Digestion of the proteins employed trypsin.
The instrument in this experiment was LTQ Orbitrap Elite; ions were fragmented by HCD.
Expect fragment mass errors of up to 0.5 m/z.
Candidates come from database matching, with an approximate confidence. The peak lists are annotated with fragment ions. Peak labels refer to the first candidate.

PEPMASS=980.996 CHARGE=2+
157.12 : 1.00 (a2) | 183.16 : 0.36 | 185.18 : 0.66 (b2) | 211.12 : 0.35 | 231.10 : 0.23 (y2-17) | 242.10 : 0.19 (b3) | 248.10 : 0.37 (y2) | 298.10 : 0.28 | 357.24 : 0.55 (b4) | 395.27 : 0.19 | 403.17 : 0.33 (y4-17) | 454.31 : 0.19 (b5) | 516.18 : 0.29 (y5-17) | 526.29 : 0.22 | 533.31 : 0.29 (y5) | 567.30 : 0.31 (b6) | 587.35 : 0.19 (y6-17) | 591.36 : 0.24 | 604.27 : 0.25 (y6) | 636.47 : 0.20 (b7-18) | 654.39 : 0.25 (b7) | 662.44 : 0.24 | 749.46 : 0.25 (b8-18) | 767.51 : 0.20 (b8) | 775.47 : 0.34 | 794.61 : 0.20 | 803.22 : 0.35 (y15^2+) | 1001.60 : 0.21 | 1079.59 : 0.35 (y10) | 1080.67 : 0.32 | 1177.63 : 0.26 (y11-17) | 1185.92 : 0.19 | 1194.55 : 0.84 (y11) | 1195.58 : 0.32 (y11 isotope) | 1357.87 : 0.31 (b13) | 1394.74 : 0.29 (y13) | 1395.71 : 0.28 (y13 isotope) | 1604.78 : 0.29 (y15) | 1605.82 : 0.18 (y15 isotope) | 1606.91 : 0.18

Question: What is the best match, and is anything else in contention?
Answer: AIGDPLSIDTKFVALGDND
Est. probability: 99%